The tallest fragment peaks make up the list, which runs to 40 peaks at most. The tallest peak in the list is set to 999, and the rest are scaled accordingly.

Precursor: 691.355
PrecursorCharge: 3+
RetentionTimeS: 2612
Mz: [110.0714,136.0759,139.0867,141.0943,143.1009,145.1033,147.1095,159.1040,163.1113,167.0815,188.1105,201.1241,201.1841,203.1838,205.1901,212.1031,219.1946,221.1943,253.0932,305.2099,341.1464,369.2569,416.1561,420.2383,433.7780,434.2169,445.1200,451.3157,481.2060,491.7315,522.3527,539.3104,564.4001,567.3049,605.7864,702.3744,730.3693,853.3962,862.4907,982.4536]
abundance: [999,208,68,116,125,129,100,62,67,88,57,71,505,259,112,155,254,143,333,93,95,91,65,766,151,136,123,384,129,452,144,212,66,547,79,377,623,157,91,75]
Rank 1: (+304.21)-DFYHDLDPNEAK(+304.21)
Assignment confidence: confident
Not ruled out: -
PTMs: an iTRAQ 8-plex tag on the N-terminus and an iTRAQ 8-plex tag on K12 | Chemical formula: C79[13C]14H138N22[15N]2O29 | Bond coverage: 8 of 11 | Order not fixed by the main ion series: L6-D7, P8-E10
Annotation: imm H at 110.07, imm Y at 136.08, internal-PN at 212.10, internal-HD at 253.09, cleaved tag at 305.21, internal-PNE at 341.15, internal-YHD at 416.16, b1 at 420.24, b4^2+ at 434.22, y1 at 451.32, internal-HDLD at 481.21, b5^2+ at 491.73, y2 at 522.35, a2 at 539.31, b2 at 567.30, b7^2+ at 605.79, a3 at 702.37, b3 at 730.37, y5 at 862.49, b5 at 982.45

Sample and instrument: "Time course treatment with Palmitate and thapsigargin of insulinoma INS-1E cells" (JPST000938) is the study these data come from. Source organism: Rattus rattus. The sample: material: INS-1E insulinoma cells; strain: INS-1E. Proteolysis: trypsin. Instrument: LTQ Orbitrap Velos (fragmentation by HCD).